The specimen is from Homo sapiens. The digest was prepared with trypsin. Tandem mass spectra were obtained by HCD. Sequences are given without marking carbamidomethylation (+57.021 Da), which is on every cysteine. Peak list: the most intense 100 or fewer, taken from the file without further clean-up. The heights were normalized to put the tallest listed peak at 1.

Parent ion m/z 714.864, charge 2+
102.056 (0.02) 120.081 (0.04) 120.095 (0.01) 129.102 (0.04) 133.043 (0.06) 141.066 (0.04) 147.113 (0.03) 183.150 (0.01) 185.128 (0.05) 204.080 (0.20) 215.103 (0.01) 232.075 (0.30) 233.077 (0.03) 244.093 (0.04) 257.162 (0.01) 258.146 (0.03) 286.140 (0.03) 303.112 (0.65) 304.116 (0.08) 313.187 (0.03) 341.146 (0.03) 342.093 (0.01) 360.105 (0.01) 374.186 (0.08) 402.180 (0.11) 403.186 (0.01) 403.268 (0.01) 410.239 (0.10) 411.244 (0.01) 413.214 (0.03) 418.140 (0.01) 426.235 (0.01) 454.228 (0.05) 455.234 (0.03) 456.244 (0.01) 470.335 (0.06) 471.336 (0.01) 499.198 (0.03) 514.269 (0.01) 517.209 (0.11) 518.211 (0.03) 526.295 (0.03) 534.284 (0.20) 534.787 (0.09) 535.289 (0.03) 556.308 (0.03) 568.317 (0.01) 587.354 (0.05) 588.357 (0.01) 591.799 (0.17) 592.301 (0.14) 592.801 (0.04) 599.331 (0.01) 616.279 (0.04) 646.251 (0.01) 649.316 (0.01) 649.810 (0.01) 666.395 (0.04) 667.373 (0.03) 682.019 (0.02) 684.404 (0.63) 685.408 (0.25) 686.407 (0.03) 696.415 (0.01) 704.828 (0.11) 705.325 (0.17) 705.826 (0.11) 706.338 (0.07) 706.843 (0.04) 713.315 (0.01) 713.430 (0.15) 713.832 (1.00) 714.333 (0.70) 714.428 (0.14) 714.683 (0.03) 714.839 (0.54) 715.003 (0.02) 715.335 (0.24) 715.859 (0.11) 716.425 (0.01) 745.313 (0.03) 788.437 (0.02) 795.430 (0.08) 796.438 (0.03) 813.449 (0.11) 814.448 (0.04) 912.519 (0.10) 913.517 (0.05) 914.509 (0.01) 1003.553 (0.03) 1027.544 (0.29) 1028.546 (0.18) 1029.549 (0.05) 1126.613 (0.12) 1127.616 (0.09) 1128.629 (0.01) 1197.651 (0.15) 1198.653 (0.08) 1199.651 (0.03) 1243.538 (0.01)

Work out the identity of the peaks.
147.11 -> y1 +K, 403.27 -> y3 +KQ, 587.35 -> y5 +PS, 684.40 -> y6 +P, 813.45 -> y7 +E, 912.52 -> y8 +V, 1027.54 -> y9 +D, 514.27 -> y9++, 1126.61 -> y10 +V, 1197.65 -> y11 +A, 599.33 -> y11++, 232.08 -> b2 +CA, 303.11 -> b3 +A, 402.18 -> b4 +V, 517.21 -> b5 +D, 616.28 -> b6 +V, 745.31 -> b7 +E, 129.10 -> y1-H2O, 257.16 -> y2-H2O, 258.15 -> y2-NH3, 666.40 -> y6-H2O, 667.37 -> y6-NH3, 795.43 -> y7-H2O, 499.20 -> b5-H2O, 133.04 -> a1, 204.08 -> a2, 374.19 -> a4, 215.10 -> internal-VD, 286.14 -> internal-AVD, 313.19 -> internal-PSK, 410.24 -> internal-PPSK, 102.06 -> imm E, 233.08 -> b2 isotope, 304.12 -> b3 isotope, 403.19 -> b4 isotope, 411.24 -> internal-PPSK isotope, 518.21 -> b5 isotope, 588.36 -> y5 isotope, 685.41 -> y6 isotope, 686.41 -> y6 2nd isotope, 796.44 -> y7-H2O isotope, 814.45 -> y7 isotope, 913.52 -> y8 isotope, 1028.55 -> y9 isotope, 1029.55 -> y9 2nd isotope, 1127.62 -> y10 isotope, 1128.63 -> y10 2nd isotope, 1198.65 -> y11 isotope, 1199.65 -> y11 2nd isotope

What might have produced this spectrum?
CAAVDVEPPSKQK
Confidence: 0.99

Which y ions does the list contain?
y1, y3, y5, y6, y7, y8, y9, y10 and y11.

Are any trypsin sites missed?
Missed sites: 1, after K11.

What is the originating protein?
Spliceosome associated factor 3, U4/U6 recycling protein (SART3, Q15020), residues 670 to 682.